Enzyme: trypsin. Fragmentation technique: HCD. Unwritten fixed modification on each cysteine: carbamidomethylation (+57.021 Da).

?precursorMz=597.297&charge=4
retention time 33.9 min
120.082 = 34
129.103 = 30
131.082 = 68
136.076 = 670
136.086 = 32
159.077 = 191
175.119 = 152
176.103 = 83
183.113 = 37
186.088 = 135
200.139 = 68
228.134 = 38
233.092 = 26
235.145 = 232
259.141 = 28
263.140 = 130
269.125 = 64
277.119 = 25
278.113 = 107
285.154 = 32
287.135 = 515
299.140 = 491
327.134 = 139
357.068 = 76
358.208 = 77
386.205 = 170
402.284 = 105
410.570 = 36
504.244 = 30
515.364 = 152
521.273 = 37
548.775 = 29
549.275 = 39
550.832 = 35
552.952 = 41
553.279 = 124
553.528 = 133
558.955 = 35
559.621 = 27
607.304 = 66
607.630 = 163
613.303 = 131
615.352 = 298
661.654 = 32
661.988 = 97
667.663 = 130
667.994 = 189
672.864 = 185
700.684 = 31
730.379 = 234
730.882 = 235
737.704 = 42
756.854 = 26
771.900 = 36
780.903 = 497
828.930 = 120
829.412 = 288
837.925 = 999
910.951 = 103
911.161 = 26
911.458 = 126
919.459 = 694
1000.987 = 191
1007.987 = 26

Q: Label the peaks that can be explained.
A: 175.119 [y1], 402.284 [y3], 515.364 [y4], 550.832 [y10++], 615.352 [y11++], 410.570 [y11+++], 672.864 [y12++], 730.379 [y13++], 780.903 [y14++], 837.925 [y15++], 558.955 [y15+++], 919.459 [y16++], 613.303 [y16+++], 1000.987 [y17++], 667.663 [y17+++], 700.684 [y18+++], 159.077 [b2], 287.135 [b3], 386.205 [b4], 549.275 [b5], 771.900 [y14-H2O++], 828.930 [y15-H2O++], 829.412 [y15-NH3++], 910.951 [y16-NH3++], 269.125 [b3-H2O], 131.082 [a2], 259.141 [a3], 358.208 [a4], 521.273 [a5], 186.088 [int(GQ)], 200.139 [int(QV-CO)], 228.134 [int(QV)], 235.145 [int(VY-CO)], 263.140 [int(VY)], 278.113 [int(YN)], 285.154 [int(GQV)], 299.140 [int(YY-CO)], 327.134 [int(YY)], 136.076 [imm Y], 667.994 [y17+++ isotope], 730.882 [y13++ isotope], 911.458 [y16-NH3++ isotope]

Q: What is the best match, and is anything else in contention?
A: TGQVYYNTDDEREGGSVLVKR (prob. 0.99)